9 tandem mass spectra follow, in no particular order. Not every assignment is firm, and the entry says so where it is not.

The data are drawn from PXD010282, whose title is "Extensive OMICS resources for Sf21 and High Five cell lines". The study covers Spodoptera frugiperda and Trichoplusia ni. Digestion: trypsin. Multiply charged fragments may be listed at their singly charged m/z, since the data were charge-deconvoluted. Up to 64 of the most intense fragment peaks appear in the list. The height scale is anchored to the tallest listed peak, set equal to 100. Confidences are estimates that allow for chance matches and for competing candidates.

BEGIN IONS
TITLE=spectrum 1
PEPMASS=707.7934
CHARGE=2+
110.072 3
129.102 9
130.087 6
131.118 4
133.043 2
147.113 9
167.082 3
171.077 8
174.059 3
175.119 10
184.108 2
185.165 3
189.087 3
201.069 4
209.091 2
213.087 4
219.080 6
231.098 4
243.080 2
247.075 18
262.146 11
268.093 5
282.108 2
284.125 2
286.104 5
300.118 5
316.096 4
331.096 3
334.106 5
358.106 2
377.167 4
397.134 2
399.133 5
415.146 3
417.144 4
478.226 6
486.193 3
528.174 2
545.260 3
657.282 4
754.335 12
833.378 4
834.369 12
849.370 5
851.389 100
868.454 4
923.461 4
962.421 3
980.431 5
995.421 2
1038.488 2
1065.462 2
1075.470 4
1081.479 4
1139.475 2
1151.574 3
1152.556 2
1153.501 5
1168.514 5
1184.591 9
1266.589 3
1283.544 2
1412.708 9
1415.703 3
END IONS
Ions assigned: y_1 +R 175.119, y_4 +SES 478.226, y_6 +P(+15.99)Y 754.335, y_7 +P 851.389, y_8 +E 980.431, y_9 +T 1081.479, y_10 +S 1168.514, y_11 +D 1283.544, b_2 +MD 247.075, b_3 +S 334.106, y_7-H2O 833.378, y_7-NH3 834.369, y_8-H2O 962.421, b_3-H2O 316.096, b_4-H2O 417.144, a_2 219.080, internal ST-H2O 171.077, internal ST 189.087, internal TE-H2O 213.087, internal TE 231.098
Candidate sequences:
#1 MDSTEPP(+15.99)YSESR 60%
#2 anything else 40%

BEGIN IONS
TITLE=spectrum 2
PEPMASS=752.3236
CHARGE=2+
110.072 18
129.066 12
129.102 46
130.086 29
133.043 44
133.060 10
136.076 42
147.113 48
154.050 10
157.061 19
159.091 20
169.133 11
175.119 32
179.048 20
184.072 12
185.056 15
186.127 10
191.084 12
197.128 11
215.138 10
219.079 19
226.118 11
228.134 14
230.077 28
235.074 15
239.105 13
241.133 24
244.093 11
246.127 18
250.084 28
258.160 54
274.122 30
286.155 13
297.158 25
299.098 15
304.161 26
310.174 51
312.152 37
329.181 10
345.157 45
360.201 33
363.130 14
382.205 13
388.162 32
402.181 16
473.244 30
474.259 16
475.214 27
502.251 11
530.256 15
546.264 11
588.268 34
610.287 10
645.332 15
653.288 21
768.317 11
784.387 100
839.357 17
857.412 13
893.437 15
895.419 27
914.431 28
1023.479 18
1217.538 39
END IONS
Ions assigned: y_1 +K 147.113, y_2 +Y 310.174, y_3 +Y 473.244, y_4 +D 588.268, y_6 +PV 784.387, b_2 +NN(+0.98) 230.077, y_1-H2O 129.102, y_1-NH3 130.086, y_7-NH3 895.419, y_8-NH3 1023.479, b_3-H2O 299.098, immonium Y 136.076
Candidate sequences:
#1 NN(+0.98)SM(+15.99)QQPVDYYK 75%
#2 N(+0.98)NSM(+15.99)QQPVDYYK 20%

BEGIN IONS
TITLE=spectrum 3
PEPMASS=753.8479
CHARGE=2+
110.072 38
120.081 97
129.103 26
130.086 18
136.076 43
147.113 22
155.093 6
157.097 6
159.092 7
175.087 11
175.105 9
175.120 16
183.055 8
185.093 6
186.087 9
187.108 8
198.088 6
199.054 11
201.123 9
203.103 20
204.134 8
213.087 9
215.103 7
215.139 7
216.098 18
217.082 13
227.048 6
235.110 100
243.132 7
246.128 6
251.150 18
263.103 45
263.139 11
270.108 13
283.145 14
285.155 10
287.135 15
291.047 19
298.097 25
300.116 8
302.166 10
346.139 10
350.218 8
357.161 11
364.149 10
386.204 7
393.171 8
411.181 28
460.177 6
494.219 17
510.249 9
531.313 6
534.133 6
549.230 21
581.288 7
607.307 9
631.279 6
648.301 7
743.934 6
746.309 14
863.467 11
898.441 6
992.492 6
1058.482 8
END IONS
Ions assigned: y_6 746.309, b_2 +DF 263.103, b_3 +T 364.149, b_5 +NA 549.230, b_6 +V 648.301, b_8 +IH 898.441, b_9 +C(+57.02) 1058.482, y_2-H2O 217.082, b_3-H2O 346.139, b_4-H2O 460.177, b_6-NH3 631.279, a_2 235.110, internal NAV 285.155, internal TNA 287.135, internal VIH 350.218, internal TNAV 386.204, internal IHC(+57.02) 411.181, internal VIHC(+57.02) 510.249, immonium H 110.072, immonium F 120.081
Candidate sequences:
#1 DFTNAVIHC(+57.02)LTTS(+27.99) 55%
#2 DFTNAVIHC(+57.02)LTT(+27.99)S 30%

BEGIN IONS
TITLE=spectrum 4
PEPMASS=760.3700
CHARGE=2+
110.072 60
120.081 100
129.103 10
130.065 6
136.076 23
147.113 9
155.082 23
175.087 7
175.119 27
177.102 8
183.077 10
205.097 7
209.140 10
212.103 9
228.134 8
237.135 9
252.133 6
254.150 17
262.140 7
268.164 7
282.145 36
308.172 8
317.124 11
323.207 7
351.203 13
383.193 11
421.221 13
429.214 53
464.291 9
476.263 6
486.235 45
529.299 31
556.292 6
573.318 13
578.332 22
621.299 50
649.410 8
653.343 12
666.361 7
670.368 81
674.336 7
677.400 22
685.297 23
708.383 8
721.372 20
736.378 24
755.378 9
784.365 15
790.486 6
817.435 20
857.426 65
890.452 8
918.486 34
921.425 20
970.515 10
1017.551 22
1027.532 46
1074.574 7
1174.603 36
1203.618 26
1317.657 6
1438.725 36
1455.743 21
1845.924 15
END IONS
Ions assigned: y_1 +R 175.119, y_4 +PFG 476.263, y_5 +P 573.318, y_6 +P 670.368, y_7 +F 817.435, y_8 +T 918.486, y_9 +V 1017.551, y_11 +GE 1203.618, b_2 +NW(+15.99) 317.124, y_5-NH3 556.292, y_6-NH3 653.343, b_6-H2O 685.297, immonium F 120.081
Candidate sequences:
#1 NW(+15.99)GEVTFPPPFGR 75%
#2 anything else 25%

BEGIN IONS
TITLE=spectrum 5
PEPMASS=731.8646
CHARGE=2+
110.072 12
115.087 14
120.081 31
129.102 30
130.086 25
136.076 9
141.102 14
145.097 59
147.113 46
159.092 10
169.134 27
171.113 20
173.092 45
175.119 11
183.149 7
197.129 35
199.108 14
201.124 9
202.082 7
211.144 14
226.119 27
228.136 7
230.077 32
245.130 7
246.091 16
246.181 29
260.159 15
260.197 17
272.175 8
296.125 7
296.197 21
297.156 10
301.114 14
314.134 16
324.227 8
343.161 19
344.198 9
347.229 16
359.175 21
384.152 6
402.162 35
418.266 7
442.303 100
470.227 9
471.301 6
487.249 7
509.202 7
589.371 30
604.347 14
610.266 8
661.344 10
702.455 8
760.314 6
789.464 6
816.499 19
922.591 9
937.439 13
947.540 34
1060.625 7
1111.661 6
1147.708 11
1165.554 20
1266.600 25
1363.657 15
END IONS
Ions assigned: y_1 +K 147.113, y_2 +L 260.197, y_3 +S 347.229, y_4 +A 418.266, y_5 +W 604.347, y_7 +W(+31.99)D 937.439, y_9 +DL 1165.554, y_10 +T 1266.600, y_11 +P 1363.657, b_2 +VP 197.129, y_1-H2O 129.102, y_1-NH3 130.086, a_2 169.134, internal PTD-H2O 296.125, internal PTD 314.134, internal PTDLW(+31.99)D 760.314, immonium W 159.092
Candidate sequences:
#1 VPTDLW(+31.99)DWASLK 85%
#2 anything else 15%
Bond coverage: 9 of 11
Order taken from the database: D4-L5, W6-D7

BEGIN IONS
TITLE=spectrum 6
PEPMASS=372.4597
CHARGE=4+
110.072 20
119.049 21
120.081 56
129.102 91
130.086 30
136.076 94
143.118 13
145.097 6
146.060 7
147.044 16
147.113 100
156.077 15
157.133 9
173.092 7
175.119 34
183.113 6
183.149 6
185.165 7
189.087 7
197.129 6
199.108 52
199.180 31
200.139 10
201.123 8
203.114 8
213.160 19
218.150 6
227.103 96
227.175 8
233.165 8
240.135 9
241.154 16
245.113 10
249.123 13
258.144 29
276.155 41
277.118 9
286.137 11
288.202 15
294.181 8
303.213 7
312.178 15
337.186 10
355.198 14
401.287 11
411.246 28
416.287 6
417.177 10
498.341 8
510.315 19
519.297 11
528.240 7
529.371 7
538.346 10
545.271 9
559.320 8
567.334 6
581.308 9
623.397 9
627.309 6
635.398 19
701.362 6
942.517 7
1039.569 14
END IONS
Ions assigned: y_1 +R 175.119, y_2 +H 312.178, y_3 +V 411.246, y_4 +V 510.315, y_5 +L 623.397, y_7 +EW(+3.99) 942.517, y_8 +P 1039.569, immonium H 110.072, immonium Y 136.076
Candidate sequences:
#1 YGVKPEW(+3.99)LVVHR 70%
#2 anything else 30%

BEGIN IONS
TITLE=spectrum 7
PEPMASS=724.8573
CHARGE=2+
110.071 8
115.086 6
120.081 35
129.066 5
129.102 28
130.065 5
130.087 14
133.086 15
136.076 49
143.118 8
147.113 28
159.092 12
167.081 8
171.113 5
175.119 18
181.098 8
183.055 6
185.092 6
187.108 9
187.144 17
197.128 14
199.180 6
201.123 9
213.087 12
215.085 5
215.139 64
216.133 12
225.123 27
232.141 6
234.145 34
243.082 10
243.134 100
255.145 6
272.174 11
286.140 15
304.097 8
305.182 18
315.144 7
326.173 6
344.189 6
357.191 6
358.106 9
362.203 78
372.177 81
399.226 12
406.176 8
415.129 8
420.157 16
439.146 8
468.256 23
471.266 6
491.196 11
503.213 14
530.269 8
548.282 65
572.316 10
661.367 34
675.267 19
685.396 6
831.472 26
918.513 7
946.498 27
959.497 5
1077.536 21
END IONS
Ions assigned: y_1 +K 147.113, y_2 +S 234.145, y_3 +A 305.182, y_4 +G 362.203, y_5 +W 548.282, y_6 +L 661.367, y_8 +GL 831.472, y_9 +D 946.498, y_10 +M 1077.536, b_2 +(+27.99)-TI 243.134, b_3 +E 372.177, b_4 +M 503.213, b_6 +DG 675.267, y_1-H2O 129.102, y_1-NH3 130.087, y_2-H2O 216.133, y_4-H2O 344.189, y_5-H2O 530.269, b_2-H2O 225.123, a_2 215.139, internal GA 129.066, internal GL-CO 143.118, internal GL 171.113, internal DGL 286.140, internal MDG 304.097, internal WGA 315.144, internal LWG 357.191, internal DGLL 399.226, immonium W 159.092
Candidate sequences:
#1 (+27.99)-TIEMDGLLWGASK 90%
Bond coverage: 11 of 12
Order taken from the database: T1-I2

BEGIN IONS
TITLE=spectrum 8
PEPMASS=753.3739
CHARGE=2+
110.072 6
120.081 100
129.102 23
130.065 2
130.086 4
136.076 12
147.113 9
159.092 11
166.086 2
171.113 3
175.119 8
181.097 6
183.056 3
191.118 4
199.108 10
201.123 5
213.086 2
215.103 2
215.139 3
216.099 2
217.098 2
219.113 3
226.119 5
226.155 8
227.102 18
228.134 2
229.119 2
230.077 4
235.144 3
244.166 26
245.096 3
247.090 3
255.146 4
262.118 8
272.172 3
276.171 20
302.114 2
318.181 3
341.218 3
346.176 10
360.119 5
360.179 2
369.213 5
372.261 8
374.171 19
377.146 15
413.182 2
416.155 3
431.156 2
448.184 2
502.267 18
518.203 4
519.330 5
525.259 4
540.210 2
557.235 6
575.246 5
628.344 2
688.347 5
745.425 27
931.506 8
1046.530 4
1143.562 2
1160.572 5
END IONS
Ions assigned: y_1 +K 147.113, y_2 +P 244.166, y_3 +K 372.261, y_4 +F 519.330, y_6 +PE 745.425, y_7 +W 931.506, y_8 +D 1046.530, y_9 +N 1160.572, b_2 +(+27.99)-VA 199.108, b_3 +F 346.176, b_5 +ND 575.246, y_1-H2O 129.102, y_1-NH3 130.086, y_2-H2O 226.155, b_2-H2O 181.097, b_5-H2O 557.235, a_2 171.113, a_3 318.181, internal AF-CO 191.118, internal AF 219.113, internal PE 227.102, internal ND 230.077, internal FN 262.118, internal FK 276.171, internal DW 302.114, internal PEF 374.171, internal FND 377.146, internal WPE 413.182, internal NDW 416.155, internal AFND 448.184, internal PEFK 502.267, immonium F 120.081, immonium W 159.092
Candidate sequences:
#1 (+27.99)-VAFNDWPEFKPK 85%
#2 anything else 15%
Bond coverage: 9 of 11
Order taken from the database: V1-A2, P7-E8

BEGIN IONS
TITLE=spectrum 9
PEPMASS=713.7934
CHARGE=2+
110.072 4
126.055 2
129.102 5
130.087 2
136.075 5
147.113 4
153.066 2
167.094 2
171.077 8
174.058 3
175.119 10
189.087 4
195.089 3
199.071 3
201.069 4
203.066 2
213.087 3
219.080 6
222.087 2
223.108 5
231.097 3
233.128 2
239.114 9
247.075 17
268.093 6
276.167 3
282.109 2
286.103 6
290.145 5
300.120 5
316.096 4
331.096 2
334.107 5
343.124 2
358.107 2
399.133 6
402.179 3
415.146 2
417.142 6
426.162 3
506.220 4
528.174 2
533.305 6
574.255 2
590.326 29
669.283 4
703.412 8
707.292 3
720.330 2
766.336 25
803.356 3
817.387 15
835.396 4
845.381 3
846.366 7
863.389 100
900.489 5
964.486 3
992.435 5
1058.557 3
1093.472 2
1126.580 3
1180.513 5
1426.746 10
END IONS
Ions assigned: y_1 +R 175.119, y_2 +S(+27.99) 290.145, y_4 +SE 506.220, y_5 +Y 669.283, y_6 +P 766.336, y_7 +P 863.389, y_8 +E 992.435, y_9 +T 1093.472, y_10 +S 1180.513, b_2 +MD 247.075, b_3 +S 334.107, y_7-H2O 845.381, y_7-NH3 846.366, b_3-H2O 316.096, b_4-H2O 417.142, a_2 219.080, internal ST-H2O 171.077, internal ST 189.087, internal DS 203.066, internal TE-H2O 213.087, internal TE 231.097, internal PPYSE 574.255, immonium Y 136.075
Candidate sequences:
#1 MDSTEPPYSES(+27.99)R 85%
#2 anything else 15%
Bond coverage: 9 of 11
Order taken from the database: M1-D2, S9-E10